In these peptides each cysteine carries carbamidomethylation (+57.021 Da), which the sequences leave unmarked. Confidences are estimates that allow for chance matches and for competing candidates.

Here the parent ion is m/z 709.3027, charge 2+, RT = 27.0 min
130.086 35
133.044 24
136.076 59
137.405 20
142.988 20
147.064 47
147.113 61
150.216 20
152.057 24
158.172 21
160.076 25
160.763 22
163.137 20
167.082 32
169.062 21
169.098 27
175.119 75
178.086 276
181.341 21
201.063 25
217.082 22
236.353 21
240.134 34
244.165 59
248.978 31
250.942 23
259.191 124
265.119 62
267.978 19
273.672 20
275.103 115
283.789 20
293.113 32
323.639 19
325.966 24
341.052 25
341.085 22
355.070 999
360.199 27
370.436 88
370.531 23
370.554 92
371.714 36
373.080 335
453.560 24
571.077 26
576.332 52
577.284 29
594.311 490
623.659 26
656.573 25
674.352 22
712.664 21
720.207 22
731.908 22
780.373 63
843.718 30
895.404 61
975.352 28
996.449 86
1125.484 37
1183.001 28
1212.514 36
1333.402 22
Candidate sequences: {"[Acetyl]-YSETDADPHNAR": 0.99}
Molecular formula: C58H84N18O24
Calculated monoisotopic mass: 1416.5906 Da
Intensity explained: 34%
Bonds covered: 8 of 11
Precursor neutral mass: 1416.591 Da
Fragment annotation:
130.086 35 ?
133.044 24 ?
136.076 59 Y immonium
137.405 20 ?
142.988 20 ?
147.064 47 ?
147.113 61 ?
150.216 20 ?
152.057 24 ?
158.172 21 ?
160.076 25 ?
160.763 22 ?
163.137 20 ?
167.082 32 ?
169.062 21 ?
169.098 27 ?
175.119 75 y1
178.086 276 a1
181.341 21 ?
201.063 25 ?
217.082 22 ?
236.353 21 ?
240.134 34 ?
244.165 59 ?
248.978 31 ?
250.942 23 ?
259.191 124 ?
265.119 62 a2
267.978 19 ?
273.672 20 ?
275.103 115 b2-H2O
283.789 20 ?
293.113 32 b2
323.639 19 ?
325.966 24 ?
341.052 25 ?
341.085 22 ?
355.070 999 ?
360.199 27 y3
370.436 88 ?
370.531 23 ?
370.554 92 ?
371.714 36 ?
373.080 335 ?
453.560 24 ?
571.077 26 ?
576.332 52 ?
577.284 29 y5-NH3
594.311 490 y5
623.659 26 ?
656.573 25 ?
674.352 22 ?
712.664 21 ?
720.207 22 ?
731.908 22 ?
780.373 63 y7
843.718 30 ?
895.404 61 y8
975.352 28 ?
996.449 86 y9
1125.484 37 y10
1183.001 28 ?
1212.514 36 y11
1333.402 22 ?

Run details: The biological source of the sample is Homo sapiens. Conditions of this sample: clinical group: histologically normal; time: fetal; material: ovary; extract: SDS-PAGE gel protein fractionation; method: gel fractionation, LTQ Orbitrap Velos; fraction: 19. The digestion used trypsin. Fragmentation by HCD.